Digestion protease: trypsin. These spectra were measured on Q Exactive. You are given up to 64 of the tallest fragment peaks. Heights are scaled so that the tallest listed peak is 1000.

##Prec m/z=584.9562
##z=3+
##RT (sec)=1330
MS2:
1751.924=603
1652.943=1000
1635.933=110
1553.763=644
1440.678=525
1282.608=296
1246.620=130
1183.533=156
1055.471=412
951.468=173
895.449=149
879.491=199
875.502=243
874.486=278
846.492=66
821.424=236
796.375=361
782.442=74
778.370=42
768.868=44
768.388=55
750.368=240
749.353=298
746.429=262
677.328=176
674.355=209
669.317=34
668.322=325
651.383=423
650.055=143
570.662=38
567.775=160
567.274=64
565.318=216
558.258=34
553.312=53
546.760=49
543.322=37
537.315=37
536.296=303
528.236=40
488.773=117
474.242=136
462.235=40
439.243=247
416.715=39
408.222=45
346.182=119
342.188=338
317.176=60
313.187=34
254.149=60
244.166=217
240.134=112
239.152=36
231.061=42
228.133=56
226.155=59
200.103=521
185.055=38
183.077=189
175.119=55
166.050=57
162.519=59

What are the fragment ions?
175.12 y1, 183.08 b2-NH3, 200.10 b2, 313.19 b3, 346.18 y3, 474.24 y4, 528.24 y9++, 668.32 y6, 677.33 y12++, 768.39 y14-H2O++, 768.87 y14-NH3++, 796.38 y7, 895.45 y8, 1055.47 y9, 1183.53 y10, 1282.61 y11, 1440.68 y13, 1553.76 y14

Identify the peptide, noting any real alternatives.
AQLSAVQC(cam)VQGHQGNR
Estimated probability: 0.99

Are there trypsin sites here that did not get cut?
None present.

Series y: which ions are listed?
y1, y3, y4, y6, y7, y8, y9, y10, y11, y12, y13 and y14.

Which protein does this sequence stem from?
Coronin (coro7, A0A6P6KJZ5, Carassius auratus), residues 201 to 216.

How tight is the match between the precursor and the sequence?
-1.0 ppm, based on a calculated m/z of 584.9568.